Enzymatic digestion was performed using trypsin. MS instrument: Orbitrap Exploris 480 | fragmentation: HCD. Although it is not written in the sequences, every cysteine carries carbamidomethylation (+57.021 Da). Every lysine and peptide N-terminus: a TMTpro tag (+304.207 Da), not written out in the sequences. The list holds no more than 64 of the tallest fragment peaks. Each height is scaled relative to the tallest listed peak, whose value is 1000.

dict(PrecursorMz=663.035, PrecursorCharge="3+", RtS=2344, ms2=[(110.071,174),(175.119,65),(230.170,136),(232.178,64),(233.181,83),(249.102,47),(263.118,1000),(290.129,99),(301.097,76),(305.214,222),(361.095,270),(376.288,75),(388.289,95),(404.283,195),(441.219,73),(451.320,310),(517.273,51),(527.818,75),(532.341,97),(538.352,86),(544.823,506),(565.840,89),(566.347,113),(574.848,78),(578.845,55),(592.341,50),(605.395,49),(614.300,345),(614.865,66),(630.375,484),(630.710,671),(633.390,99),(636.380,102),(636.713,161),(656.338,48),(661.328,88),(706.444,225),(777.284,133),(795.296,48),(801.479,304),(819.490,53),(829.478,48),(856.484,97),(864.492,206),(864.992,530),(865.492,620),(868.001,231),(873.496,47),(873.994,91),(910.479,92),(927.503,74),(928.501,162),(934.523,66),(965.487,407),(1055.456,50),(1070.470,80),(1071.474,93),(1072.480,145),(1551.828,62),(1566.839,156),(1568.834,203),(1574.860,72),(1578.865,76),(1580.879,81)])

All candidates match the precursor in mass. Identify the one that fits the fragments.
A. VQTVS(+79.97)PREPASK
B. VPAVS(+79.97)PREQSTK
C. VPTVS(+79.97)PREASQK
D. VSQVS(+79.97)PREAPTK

Candidate A. Matched b and y ions: 7 for A, 2 for B, 3 for C and 2 for D.

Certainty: 0.99
Fragment matches: intact tag 305.21, a1 376.29, b1 404.28, y1 451.32, b7-H3PO4++ 527.82, b2 532.34, y2 538.35, y7++ 544.82, b8-H3PO4++ 592.34, a3 605.40, p-H3PO4+++ 630.38, p-H3PO4+++ M+1 630.71, b3 633.39, y4 706.44, b5-H3PO4 801.48